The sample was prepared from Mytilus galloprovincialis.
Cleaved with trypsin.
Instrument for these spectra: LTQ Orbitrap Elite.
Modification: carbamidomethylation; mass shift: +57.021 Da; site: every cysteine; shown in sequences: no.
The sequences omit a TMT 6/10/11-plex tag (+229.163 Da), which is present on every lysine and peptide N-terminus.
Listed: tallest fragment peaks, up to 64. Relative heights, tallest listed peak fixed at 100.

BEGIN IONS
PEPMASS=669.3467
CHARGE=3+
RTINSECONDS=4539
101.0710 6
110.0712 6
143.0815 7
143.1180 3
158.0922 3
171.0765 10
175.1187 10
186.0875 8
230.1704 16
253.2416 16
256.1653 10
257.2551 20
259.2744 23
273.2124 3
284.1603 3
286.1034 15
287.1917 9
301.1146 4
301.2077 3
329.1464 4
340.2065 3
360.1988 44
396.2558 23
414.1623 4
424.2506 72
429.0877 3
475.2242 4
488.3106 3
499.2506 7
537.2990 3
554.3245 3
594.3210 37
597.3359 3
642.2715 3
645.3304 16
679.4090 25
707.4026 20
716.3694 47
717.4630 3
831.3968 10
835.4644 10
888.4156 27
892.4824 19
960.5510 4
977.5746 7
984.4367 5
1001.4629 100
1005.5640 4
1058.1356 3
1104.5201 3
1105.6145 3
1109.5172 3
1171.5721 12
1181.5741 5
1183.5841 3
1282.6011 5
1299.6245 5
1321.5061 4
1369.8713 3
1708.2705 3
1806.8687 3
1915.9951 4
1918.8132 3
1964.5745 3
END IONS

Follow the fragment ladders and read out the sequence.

The precursor appears at m/z 669.3467 with charge 3+; its neutral mass is 2005.018 Da.

From a start of water plus a proton (19.018), the y ions read from the C-terminal end:
y1 175.1187: +156.1009 = R
y3 360.1988: +185.0801 = maybe A + N, or G + Q; order not shown
y4 475.2242: +115.0254 = D
y6 645.3304: +170.1062 = maybe A + V, or G + L/I; order not shown
y7 716.3694: +71.0390 = A
y8 831.3968: +115.0274 = D
y9 888.4156: +57.0188 = G
y10 1001.4629: +113.0473 = P(+15.99)
y12 1171.5721: +170.1092 = maybe A + V, or G + L/I; order not shown
y13 1299.6245: +128.0524 = Q
The whole peptide (MH+) lies 706.40 above the last y ion, matching a gap, left open

The b ladder begins at 1.007 (a proton) and is read from the N-terminus:
b1 287.1917: +286.1844 = G with the terminal +229.16
b2 424.2506: +137.0589 = H
b3 537.2990: +113.0484 = P(+15.99)
b4 594.3210: +57.0220 = G
b5 707.4026: +113.0816 = L/I
b6 835.4644: +128.0618 = Q
b7 892.4824: +57.0180 = G
b8 1005.5640: +113.0816 = L/I

These steps get as far as GHP[Oxidation]GLQGLP[Oxidation]GDA<gap 170.1062>D<gap 185.0801>R, leaving the gaps open. Each L may be isoleucine.

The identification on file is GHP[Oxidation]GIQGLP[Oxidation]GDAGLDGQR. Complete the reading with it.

GL accounts for the 170.1062 gap (calc. 170.106).
GQ accounts for the 185.0801 gap (calc. 185.080).
Peptide mass: 2005.018 Da (calculated).

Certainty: strong
Marked peaks:
101.0710,Q immonium
110.0712,H immonium
143.0815,int P[Oxidation]G-CO
158.0922,y1-NH3
171.0765,int P[Oxidation]G
175.1187,y1
186.0875,int QG
230.1704,intact tag
284.1603,int P[Oxidation]GI
286.1034,int P[Oxidation]GD
287.1917,b1
301.1146,int DGQ
360.1988,y3
396.2558,a2
414.1623,int P[Oxidation]GDAG
424.2506,b2
475.2242,y4
537.2990,b3
594.3210,b4
645.3304,y6
679.4090,a5
707.4026,b5
716.3694,y7
831.3968,y8
835.4644,b6
888.4156,y9
892.4824,b7
977.5746,a8
984.4367,y10-NH3
1001.4629,y10
1005.5640,b8
1171.5721,y12
1282.6011,y13-NH3
1299.6245,y13